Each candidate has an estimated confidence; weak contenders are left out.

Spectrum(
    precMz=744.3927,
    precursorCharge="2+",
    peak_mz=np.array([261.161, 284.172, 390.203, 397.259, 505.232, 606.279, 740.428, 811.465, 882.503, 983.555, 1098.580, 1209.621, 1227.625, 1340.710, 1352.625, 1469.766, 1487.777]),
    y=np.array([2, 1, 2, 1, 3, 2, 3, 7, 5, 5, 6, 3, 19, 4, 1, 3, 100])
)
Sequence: FIEDTAAEK(hib)LHK
Reliability: strong, 85%
Other possibilities: none close
Mods: hydroxyisobutyrylation on K9
Molecular formula: C67H106N16O22
Theoretical neutral mass: 1486.7668 Da
Backbone bonds with an ion: 9 of 11
From protein: Aminoacylase-1 (Acy1, Q99JW2)
Residues: 210-221
Organism: Mus musculus
Measured neutral mass: 1486.771 Da
Order not shown by the fragments: E8-K9, H11-K12
Fragment matches: b2 at 261.16, y2 at 284.17, b3 at 390.20, y3 at 397.26, b4 at 505.23, b5 at 606.28, y5 at 740.43, y6 at 811.47, y7 at 882.50, y8 at 983.56, y9 at 1098.58, y10-18 at 1209.62, y10 at 1227.63, y11 at 1340.71, precursor at 1487.78

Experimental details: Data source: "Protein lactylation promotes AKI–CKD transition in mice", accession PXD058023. Species: Mus musculus. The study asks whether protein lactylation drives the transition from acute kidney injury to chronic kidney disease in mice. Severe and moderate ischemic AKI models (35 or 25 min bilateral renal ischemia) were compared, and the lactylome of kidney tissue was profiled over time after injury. Recorded for this sample: material: kidney. Digested with trypsin. The mass spectrometer was timsTOF Pro. Processing: isotope clusters collapsed and converted to charge 1; other peaks left as measured.